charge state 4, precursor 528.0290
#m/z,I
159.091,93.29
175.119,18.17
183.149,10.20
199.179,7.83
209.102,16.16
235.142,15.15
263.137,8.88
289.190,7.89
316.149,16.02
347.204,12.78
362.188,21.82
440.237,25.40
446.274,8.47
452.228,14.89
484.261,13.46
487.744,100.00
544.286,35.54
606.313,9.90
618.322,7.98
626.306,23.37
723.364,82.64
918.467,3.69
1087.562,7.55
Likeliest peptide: HALFHPAEALIWPWHQR (probable, 95%)
Theoretical neutral mass: 2108.0857 Da; Precursor mass error: +0.6 ppm; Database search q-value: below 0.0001; From protein: HDOD domain-containing protein (PP_4906, Q88DC1); Location: 314-330; Measured neutral mass: 2108.087 Da
Marked peaks: 175.119 y1; 440.237 y3; 626.306 y4; 723.364 y5; 362.188 y5^2+; 209.102 b2; 606.313 b5; 452.228 b8^2+; 487.744 b9^2+; 1087.562 b10; 544.286 b10^2+; 159.091 Imm-W

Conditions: This sample is of Pseudomonas putida KT2440 origin. Experimental condition: strain: PaW85 (KT2440 isogenic); material: whole cells; genotype: rluA deletion; medium: M9 glucose + casamino acids; time: mid-log phase. enzyme=trypsin. The mass spectrometer used for acquisition was LTQ Orbitrap XL.